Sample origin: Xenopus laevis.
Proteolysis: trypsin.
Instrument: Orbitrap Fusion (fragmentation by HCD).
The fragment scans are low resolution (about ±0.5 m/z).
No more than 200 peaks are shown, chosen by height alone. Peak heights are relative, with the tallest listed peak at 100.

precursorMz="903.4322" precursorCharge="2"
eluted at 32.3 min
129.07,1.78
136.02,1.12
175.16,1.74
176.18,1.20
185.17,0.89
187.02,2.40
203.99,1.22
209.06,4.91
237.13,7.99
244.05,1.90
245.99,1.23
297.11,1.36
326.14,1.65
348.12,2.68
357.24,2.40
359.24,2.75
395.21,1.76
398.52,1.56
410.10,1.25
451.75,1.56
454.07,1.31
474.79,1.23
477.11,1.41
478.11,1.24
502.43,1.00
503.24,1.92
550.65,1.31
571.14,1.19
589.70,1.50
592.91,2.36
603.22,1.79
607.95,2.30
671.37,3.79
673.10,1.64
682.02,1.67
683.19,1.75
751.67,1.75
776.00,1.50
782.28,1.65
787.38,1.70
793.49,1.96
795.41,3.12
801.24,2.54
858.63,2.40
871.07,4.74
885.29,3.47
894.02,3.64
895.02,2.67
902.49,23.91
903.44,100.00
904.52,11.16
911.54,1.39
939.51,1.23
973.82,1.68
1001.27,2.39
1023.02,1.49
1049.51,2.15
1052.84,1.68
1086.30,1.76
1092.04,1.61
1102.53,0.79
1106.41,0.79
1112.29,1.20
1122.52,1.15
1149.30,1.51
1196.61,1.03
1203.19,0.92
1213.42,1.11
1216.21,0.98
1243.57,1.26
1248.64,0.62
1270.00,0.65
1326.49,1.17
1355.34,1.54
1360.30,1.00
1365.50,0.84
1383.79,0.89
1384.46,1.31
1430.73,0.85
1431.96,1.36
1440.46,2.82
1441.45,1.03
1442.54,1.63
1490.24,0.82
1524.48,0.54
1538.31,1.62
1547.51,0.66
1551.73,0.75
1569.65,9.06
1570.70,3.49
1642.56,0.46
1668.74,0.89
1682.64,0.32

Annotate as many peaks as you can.
175.16 (y1+ +R), 245.99 (y2+ +A), 359.24 (y3+ +L), 1049.51 (y11+), 1326.49 (y14+ +GGY), 1569.65 (y17+ +EGG), 1668.74 (y18+ +V), 237.13 (b2+ +HV), 1551.73 (y17-H2O+), 348.12 (b3-H2O+), 209.06 (a2+), 395.21 (a4+), 894.02 (prec-H2O++), 136.02 (Y immonium), 1570.70 (y17+ isotope)

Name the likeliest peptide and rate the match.
HVEGGGGYYGGAGADVLAR, 99%

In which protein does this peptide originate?
BAG domain-containing protein (XELAEV_18018876mg, A0A974DDW3), residues 6 to 24 (shared; other genes: 1).